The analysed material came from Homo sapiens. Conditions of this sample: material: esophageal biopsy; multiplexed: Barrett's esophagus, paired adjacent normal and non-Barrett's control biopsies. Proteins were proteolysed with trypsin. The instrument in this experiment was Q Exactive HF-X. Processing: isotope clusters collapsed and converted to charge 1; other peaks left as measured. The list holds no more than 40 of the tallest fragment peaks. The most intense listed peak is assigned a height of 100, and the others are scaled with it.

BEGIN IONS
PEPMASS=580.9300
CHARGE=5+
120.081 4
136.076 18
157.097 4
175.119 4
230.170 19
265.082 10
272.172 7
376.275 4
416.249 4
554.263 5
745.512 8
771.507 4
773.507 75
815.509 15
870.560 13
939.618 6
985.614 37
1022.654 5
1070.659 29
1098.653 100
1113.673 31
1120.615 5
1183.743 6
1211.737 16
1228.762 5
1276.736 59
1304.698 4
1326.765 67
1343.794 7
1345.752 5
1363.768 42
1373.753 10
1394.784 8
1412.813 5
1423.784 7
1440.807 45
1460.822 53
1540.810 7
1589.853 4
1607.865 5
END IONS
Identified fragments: y1 (175.119), y2 (272.172), y4 (815.509), y6 (985.614), y7 (1113.673), y8 (1276.736), y9 (1363.768), y10 (1460.822), b1 (416.249), b2 (773.507), b3 (870.560), b5 (1098.653), b6 (1211.737), b7 (1326.765), b8 (1440.807), y9-H2O (1345.752), b8-NH3 (1423.784), b10-NH3 (1607.865), a2 (745.512), a5 (1070.659), a6 (1183.743), a8 (1412.813), internal-PPMID (554.263), immonium Y (136.076), cleaved tag (230.170)
Top candidate: (tmt)-WK(tmt)PPMIDNPSYQGIWK(tmt)PR
Certainty: 99%
Modified residues: a TMT 6/10/11-plex tag on the N-terminus, a TMT 6/10/11-plex tag on K2 and a TMT 6/10/11-plex tag on K16
Chemical formula: C128[13C]12H213N30[15N]3O31S
Precursor error: -0.1 ppm
Matched intensity: 88%
Cleavages seen: 14 of 17
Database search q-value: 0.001
From protein: Calnexin (CANX, P27824)
Protein's organism: Homo sapiens
Neutral mass: 2899.614 Da
Residues the ladder does not order: P4-M5, G13-I14, W15-K16